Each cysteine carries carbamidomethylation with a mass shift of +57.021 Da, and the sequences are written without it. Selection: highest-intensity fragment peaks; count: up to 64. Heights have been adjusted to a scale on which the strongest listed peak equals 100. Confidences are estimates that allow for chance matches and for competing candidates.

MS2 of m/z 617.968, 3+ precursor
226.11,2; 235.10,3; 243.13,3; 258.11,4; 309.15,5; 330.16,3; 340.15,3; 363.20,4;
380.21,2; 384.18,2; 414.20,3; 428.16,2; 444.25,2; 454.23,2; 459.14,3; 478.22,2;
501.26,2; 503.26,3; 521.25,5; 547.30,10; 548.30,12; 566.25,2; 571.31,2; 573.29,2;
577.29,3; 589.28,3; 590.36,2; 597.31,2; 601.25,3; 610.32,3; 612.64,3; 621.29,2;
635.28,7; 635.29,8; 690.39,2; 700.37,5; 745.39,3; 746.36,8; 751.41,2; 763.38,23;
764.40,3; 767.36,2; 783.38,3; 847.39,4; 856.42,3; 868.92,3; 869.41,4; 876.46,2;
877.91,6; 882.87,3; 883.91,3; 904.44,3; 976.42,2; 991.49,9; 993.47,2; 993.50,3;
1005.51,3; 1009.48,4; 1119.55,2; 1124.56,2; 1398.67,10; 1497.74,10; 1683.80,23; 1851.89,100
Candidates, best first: {"PAGEVYTEEIKNSQMR": "firm, 99%"}
Monoisotopic mass: 1850.8833 Da; Matched intensity: 60%; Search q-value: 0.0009; Measured neutral mass: 1850.882 Da; Termini: one end was not made by the enzyme; Order not shown by the fragments: G3-E4, Y6-E8, S13-R16
Fragment assignments:
internal-AGE	258.11
y5-H2O++	309.15
b5+	454.23
y8++	503.26
y4+	521.25
y5+	635.29
y6-NH3+	746.36
y6+	763.38
b8+	847.39
y15-H2O++	868.92
y15-NH3++	869.41
y7+	876.46
y15++	877.91
b9+	976.42
y8+	1005.51
y11+	1398.67
y12+	1497.74
y14+	1683.80
p+	1851.89

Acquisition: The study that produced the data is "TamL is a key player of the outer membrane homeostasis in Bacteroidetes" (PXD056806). Origin (species): Flavobacterium johnsoniae. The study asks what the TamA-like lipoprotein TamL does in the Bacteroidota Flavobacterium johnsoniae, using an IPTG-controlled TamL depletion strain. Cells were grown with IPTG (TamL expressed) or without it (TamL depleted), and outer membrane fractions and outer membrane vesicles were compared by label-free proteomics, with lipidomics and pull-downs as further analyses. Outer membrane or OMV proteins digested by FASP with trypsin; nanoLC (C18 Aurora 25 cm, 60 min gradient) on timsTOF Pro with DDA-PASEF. Experimental condition: medium: CYE medium. Peptides were produced with trypsin as the protease. Which instrument? timsTOF Pro.